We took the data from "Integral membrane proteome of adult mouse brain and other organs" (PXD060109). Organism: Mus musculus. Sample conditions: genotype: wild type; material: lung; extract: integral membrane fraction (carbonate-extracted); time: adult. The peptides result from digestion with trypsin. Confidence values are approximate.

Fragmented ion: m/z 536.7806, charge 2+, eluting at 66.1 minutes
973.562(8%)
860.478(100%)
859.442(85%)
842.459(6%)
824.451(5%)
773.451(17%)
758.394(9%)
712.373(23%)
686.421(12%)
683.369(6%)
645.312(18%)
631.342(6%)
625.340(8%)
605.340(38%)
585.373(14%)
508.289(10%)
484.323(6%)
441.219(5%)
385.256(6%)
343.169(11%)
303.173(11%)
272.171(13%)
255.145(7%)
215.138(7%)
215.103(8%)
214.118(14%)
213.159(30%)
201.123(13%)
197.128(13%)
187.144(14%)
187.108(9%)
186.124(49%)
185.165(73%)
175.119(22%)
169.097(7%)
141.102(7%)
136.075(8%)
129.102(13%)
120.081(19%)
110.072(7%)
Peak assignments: 175.119 = y(1) | 441.219 = y(3) | 625.340 = y(5) | 712.373 = y(6) | 859.442 = y(7) | 214.118 = b(2) | 186.124 = a(2) | 110.072 = imm H | 120.081 = imm F
Possible peptides:
- NVFSALHER (high)
Modified residues: none
Chemical formula: C47H73N15O14
Calculated mass: 1071.5461 Da
Intensity explained: 32%
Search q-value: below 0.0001
Measured neutral mass: 1071.547 Da
Order not shown by the fragments: N1-V2, A5-L6, H7-E8
Probably co-isolated: VLSSTTVLPR (2+, m/z 536.82): 213.159 = b(2) | 272.171 = y(2) | 385.256 = y(3) | 484.323 = y(4) | 585.373 = y(5) | 686.421 = y(6) | 773.451 = y(7) | 860.478 = y(8) | 973.562 = y(9)